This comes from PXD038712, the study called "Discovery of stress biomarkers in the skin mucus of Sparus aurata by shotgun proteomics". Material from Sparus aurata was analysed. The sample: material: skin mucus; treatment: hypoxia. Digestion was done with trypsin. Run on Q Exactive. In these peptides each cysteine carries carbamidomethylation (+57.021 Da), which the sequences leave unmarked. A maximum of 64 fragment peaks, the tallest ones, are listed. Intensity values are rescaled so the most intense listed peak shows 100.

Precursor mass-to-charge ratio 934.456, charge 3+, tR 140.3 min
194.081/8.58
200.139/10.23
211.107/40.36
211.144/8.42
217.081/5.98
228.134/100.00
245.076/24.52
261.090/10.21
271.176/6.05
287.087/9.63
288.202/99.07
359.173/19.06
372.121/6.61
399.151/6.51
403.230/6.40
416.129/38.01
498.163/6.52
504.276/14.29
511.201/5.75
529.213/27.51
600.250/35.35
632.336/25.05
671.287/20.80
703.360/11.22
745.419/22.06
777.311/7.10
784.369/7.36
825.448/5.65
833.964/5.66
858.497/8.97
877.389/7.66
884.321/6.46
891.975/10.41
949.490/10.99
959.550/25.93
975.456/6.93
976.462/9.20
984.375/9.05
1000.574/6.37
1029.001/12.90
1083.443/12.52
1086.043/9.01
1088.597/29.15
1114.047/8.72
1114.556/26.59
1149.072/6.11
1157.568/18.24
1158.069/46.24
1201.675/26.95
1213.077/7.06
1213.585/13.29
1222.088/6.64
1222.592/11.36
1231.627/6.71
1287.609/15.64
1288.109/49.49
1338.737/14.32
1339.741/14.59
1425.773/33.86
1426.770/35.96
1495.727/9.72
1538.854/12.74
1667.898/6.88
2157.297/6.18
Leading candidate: VQMESGLCDDQLSHLETLLQTDIR
How sure: very high
Mods: only the fixed ones
Chemical formula: C116H193N33O43S2
Calculated mass: 2800.3371 Da
Backbone bonds with an ion: 18 of 23
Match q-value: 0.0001
Protein's organism: Sparus aurata
Precursor neutral mass: 2800.346 Da
Order taken from the database: V1-Q2, G6-L7, C8-D10, I23-R24
Marked peaks:
194.081/8.58 "?"
200.139/10.23 "a2"
211.107/40.36 "b2-NH3"
211.144/8.42 "?"
217.081/5.98 "internal ES"
228.134/100.00 "b2"
245.076/24.52 "?"
261.090/10.21 "internal ME"
271.176/6.05 "y2-NH3"
287.087/9.63 "?"
288.202/99.07 "y2"
359.173/19.06 "b3"
372.121/6.61 "?"
399.151/6.51 "?"
403.230/6.40 "y3"
416.129/38.01 "?"
498.163/6.52 "?"
504.276/14.29 "y4"
511.201/5.75 "?"
529.213/27.51 "?"
600.250/35.35 "?"
632.336/25.05 "y5"
671.287/20.80 "?"
703.360/11.22 "?"
745.419/22.06 "y6"
777.311/7.10 "?"
784.369/7.36 "?"
825.448/5.65 "y14-NH3(2+)"
833.964/5.66 "y14(2+)"
858.497/8.97 "y7"
877.389/7.66 "?"
884.321/6.46 "?"
891.975/10.41 "?"
949.490/10.99 "?"
959.550/25.93 "y8"
975.456/6.93 "?"
976.462/9.20 "?"
984.375/9.05 "?"
1000.574/6.37 "?"
1029.001/12.90 "y17(2+)"
1083.443/12.52 "?"
1086.043/9.01 "?"
1088.597/29.15 "y9"
1114.047/8.72 "y19(2+)"
1114.556/26.59 "?"
1149.072/6.11 "?"
1157.568/18.24 "y20(2+)"
1158.069/46.24 "y20(2+) M+1"
1201.675/26.95 "y10"
1213.077/7.06 "y21-H2O(2+)"
1213.585/13.29 "y21-NH3(2+)"
1222.088/6.64 "y21(2+)"
1222.592/11.36 "y21(2+) M+1"
1231.627/6.71 "?"
1287.609/15.64 "y22(2+)"
1288.109/49.49 "?"
1338.737/14.32 "y11"
1339.741/14.59 "y11 M+1"
1425.773/33.86 "y12"
1426.770/35.96 "y12 M+1"
1495.727/9.72 "?"
1538.854/12.74 "y13"
1667.898/6.88 "?"
2157.297/6.18 "?"